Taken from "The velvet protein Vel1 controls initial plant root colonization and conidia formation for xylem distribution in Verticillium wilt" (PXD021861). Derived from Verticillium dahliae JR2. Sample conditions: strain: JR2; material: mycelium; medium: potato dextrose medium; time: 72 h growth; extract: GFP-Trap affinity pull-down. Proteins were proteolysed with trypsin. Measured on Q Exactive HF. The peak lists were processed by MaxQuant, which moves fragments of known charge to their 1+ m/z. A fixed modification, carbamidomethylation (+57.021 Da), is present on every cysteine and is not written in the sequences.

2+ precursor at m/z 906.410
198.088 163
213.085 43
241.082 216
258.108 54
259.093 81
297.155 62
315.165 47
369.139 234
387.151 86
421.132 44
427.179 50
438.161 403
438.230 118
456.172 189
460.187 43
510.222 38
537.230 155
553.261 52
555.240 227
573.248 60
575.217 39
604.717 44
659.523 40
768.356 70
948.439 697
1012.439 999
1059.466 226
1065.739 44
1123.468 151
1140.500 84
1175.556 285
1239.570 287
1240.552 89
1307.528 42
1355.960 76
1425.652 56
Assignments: {"438.230": "y4+", "553.261": "y5+", "768.356": "y7+", "1012.439": "y9+", "1140.500": "y10+", "1239.570": "y11+", "1425.652": "y13+", "259.093": "b2+", "387.151": "b3+", "573.248": "b5+", "948.439": "y9-CH4SO+", "1123.468": "y10-NH3+", "241.082": "b2-H2O+", "369.139": "b3-H2O+", "456.172": "b4-H2O+", "555.240": "b5-H2O+", "258.108": "internal-EQ", "297.155": "internal-QSV-H2O", "315.165": "internal-QSV", "460.187": "internal-QPM(+15.99)S", "575.217": "internal-PM(+15.99)SQD"}
Leading candidate: EEQSVVQPM(+15.99)SQDYGAK, very high
Modifications: oxidation on M9
Elemental formula: C75H118N20O30S
Explained intensity: 69%
Backbone bonds with an ion: 8 of 15
Protein's organism: Verticillium dahliae
Neutral mass: 1810.805 Da
Residues the ladder does not order: S4-V5, P8-M9, S10-Q11, Y13-K16